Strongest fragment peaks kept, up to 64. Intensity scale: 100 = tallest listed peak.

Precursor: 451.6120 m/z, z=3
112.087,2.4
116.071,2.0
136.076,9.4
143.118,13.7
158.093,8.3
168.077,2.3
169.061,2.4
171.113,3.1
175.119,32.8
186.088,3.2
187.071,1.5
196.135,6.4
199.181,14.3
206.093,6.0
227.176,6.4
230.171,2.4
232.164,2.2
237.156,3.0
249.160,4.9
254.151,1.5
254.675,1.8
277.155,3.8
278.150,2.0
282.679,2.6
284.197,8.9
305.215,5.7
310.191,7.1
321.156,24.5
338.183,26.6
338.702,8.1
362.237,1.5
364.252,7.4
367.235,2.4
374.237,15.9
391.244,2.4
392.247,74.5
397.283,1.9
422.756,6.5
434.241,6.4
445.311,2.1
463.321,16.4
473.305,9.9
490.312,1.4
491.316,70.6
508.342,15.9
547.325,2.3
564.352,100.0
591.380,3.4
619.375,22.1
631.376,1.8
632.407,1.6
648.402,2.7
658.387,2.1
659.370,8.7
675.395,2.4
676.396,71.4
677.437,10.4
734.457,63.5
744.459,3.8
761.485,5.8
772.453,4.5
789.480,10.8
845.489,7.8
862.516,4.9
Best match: (+304.21)-SVQGIIIYR
Confidence in the match: very strong
Other candidates: none in contention
Chemical formula: C56[13C]7H106N14[15N]2O16
Precursor error: -0.5 ppm
Share of listed intensity explained: 86%
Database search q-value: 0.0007
Neutral mass: 1351.814 Da
Cleavage: one end was not made by the enzyme
Assigned peaks: Imm-R-17 112.087, Imm-Y 136.076, int(GI-28) 143.118, y1-17 158.093, int(GI) 171.113, y1 175.119, int(QG) 186.088, int(II-28) 199.181, int(II) 227.176, int(IY-28) 249.160, int(IY) 277.155, y4^2 282.679, int(GII) 284.197, tag ion 305.215, y2-17 321.156, y2 338.183, a1 364.252, b1 392.247, int(GIII) 397.283, y3-17 434.241, a2 463.321, b2-18 473.305, b2 491.316, y4-17 547.325, y4 564.352, a3 591.380, b3 619.375, a4 648.402, b4-18 658.387, b4-17 659.370, b4 676.396, y5 677.437, y6 734.457, a5 761.485, b5-17 772.453, b5 789.480, y7-17 845.489, y7 862.516

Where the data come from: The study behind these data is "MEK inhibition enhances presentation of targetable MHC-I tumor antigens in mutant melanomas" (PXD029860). Source species: Homo sapiens. Recorded for this sample: strain: SK-MEL-28; material: melanoma cells. Cleavage enzyme: trypsin. Acquisition details: instrument Orbitrap Exploris 480, fragmentation HCD.